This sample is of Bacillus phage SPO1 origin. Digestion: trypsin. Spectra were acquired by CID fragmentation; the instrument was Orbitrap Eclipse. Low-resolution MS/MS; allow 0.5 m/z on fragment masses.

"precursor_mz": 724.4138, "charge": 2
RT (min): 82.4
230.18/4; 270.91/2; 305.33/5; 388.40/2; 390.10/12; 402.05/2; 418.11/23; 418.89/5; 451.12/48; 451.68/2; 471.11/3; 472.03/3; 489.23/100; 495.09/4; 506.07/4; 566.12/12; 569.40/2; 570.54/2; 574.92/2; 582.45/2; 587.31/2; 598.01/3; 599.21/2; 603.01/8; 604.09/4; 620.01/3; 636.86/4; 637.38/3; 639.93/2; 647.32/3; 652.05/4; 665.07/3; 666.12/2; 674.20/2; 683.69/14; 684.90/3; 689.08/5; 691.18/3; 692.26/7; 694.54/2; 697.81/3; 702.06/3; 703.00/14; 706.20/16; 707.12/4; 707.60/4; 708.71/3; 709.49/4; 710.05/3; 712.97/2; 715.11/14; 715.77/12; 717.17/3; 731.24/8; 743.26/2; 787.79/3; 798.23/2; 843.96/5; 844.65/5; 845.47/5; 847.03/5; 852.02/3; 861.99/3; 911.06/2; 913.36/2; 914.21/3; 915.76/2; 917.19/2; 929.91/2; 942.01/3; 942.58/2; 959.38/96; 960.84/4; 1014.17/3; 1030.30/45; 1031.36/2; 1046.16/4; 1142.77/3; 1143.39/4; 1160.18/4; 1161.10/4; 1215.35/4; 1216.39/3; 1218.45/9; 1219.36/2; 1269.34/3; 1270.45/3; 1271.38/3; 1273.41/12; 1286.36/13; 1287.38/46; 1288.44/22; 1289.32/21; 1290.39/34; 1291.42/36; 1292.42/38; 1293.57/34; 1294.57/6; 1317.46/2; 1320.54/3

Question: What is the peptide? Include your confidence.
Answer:
- (tmtpro)-IANQIDSNIR 99%

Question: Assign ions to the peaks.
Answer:
| m/z | ion |
|---|---|
| 402.05 | y(3) |
| 717.17 | y(6) |
| 1030.30 | y(9) |
| 418.11 | b(1) |
| 731.24 | b(4) |
| 1273.41 | b(9) |
| 1143.39 | b(8)-NH3 |
| 390.10 | a(1) |
| 489.23 | b(2) or y(4) |
| 959.38 | y(8) or b(6) |
| 715.11 | precursor-H2O(2+) |
| 1031.36 | y(9) 13C |